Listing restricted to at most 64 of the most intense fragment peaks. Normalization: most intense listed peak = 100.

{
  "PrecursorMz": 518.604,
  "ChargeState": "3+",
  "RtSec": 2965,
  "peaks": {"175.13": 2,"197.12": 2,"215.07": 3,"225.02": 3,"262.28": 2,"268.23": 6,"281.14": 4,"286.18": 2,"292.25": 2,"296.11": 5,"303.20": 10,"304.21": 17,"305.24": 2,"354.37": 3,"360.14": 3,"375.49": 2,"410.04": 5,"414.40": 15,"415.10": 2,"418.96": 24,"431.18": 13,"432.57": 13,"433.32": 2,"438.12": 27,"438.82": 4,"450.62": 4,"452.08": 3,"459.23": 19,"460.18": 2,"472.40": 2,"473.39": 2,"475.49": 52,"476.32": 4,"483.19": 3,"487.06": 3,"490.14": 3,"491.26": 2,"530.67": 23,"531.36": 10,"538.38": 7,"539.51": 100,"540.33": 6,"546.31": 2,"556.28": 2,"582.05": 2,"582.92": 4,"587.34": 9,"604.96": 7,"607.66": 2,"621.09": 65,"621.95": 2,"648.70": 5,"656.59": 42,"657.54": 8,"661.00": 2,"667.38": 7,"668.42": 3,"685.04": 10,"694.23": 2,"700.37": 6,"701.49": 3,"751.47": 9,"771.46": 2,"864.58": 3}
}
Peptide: ELAYQIEQEFKR
Estimated confidence: 99%
Modified residues: none
Chemical formula: C70H108N18O22
Calculated monoisotopic mass: 1552.7886 Da
Matched intensity: 63%
Bonds covered: 7 of 11
From protein: RNA helicase (TCDM_04204, V5B1V6)
Taxon: Trypanosoma cruzi
Neutral mass: 1552.790 Da
Matched peaks: 175.13 y1 +R, 303.20 y2 +K, 418.96 y6^2+, 475.49 y7^2+ +I, 539.51 y8^2+ +Q, 621.09 y9^2+ +Y, 414.40 y9^3+, 656.59 y10^2+ +A, 438.12 y10^3+, 459.23 b4-H2O, 587.34 b5-H2O, 530.67 y8-H2O^2+ or y8-NH3^2+, 460.18 b4-H2O isotope

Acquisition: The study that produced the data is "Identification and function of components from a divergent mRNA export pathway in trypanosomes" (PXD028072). Derived from Trypanosoma cruzi Dm28c. Sample conditions: strain: Dm28c; treatment: pull-down bait TcSub2. The proteins underwent trypsin digestion. The instrument was LTQ Orbitrap XL ETD. Expect fragment mass errors of up to 0.5 m/z.